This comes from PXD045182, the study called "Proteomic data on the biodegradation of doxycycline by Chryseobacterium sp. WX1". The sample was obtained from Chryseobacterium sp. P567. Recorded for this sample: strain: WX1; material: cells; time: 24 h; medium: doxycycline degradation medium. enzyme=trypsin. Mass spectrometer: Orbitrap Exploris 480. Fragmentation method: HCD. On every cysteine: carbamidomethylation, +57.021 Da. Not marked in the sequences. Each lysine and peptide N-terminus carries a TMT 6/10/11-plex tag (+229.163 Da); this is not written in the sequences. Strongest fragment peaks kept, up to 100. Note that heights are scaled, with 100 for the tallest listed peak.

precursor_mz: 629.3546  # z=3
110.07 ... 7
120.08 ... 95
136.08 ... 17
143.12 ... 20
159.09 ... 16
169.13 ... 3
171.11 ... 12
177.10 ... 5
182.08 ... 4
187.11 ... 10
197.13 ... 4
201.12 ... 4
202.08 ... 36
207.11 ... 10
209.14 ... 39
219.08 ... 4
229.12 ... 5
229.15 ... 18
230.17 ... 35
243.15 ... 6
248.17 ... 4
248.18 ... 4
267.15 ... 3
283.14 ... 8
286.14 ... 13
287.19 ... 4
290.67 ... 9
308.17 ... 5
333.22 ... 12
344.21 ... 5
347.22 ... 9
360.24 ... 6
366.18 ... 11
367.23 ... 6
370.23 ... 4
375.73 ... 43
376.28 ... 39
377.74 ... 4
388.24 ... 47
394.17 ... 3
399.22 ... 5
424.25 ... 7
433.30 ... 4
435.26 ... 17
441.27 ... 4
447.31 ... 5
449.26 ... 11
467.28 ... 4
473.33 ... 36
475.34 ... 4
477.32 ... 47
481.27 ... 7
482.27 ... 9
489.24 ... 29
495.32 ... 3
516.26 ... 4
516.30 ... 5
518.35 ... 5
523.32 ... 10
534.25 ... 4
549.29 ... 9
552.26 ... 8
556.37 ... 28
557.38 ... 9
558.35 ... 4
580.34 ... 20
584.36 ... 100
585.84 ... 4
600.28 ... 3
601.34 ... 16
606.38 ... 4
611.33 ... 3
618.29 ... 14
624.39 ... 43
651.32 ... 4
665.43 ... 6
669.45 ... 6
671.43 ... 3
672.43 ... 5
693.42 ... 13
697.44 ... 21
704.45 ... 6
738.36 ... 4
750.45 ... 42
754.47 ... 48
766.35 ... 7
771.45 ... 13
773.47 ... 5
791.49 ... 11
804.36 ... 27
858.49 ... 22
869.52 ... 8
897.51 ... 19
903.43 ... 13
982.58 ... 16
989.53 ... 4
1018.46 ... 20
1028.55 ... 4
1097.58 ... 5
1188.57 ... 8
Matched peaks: y1 +K 376.28; y2 +T 477.32; y3 +F 624.39; y4 +F 771.45; y5 +S 858.49; y6 +M 989.53; b1 +H 367.23; b2 +G 424.25; b3 +V 523.32; b4 +G 580.34; b4^2+ 290.67; b5 +L 693.42; b5^2+ 347.22; b6 +G 750.45; b6^2+ 375.73; b7 +F 897.51; b7^2+ 449.26; b8 +M 1028.55; y3-18 606.38; b9-18 1097.58; b9-18^2+ 549.29; a3 495.32; a5 665.43; a7 869.52; immonium H 110.07; immonium F 120.08; whole tag 230.17
Potential peptides:
1. HGVGLGFMSFFTK (confidence 90%)
Modifications: only the fixed ones; Calculated monoisotopic mass: 1885.0326 Da; Precursor error: +5.0 ppm; Matched intensity: 38%; Bond coverage: 12 of 12; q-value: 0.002; Precursor neutral mass: 1885.042 Da